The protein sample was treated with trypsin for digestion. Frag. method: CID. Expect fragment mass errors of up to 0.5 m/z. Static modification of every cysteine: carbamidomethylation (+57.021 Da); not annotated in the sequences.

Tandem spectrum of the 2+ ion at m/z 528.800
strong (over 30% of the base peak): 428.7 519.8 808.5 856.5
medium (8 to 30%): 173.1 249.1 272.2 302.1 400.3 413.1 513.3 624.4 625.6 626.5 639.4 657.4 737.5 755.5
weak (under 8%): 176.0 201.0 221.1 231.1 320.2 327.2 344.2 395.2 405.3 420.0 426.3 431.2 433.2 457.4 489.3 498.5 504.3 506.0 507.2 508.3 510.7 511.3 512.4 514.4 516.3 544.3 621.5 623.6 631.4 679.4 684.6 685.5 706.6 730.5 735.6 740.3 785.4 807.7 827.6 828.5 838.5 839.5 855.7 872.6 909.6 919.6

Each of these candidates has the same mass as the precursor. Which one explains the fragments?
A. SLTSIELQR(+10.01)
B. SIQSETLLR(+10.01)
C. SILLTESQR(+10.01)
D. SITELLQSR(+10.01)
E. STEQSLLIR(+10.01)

Option D: SITELLQSR(+10.01).

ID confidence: very high
Ions assigned:
173.1  a2
201.0  b2
272.2  y2
302.1  b3
400.3  y3
413.1  b4-H2O
428.7  y7²⁺
431.2  b4
513.3  y4
514.4  y4 iso1
516.3  a5
519.8  prec-H2O²⁺
544.3  b5
626.5  y5
639.4  b6-H2O
657.4  b6
737.5  y6-H2O
755.5  y6
785.4  b7
856.5  y7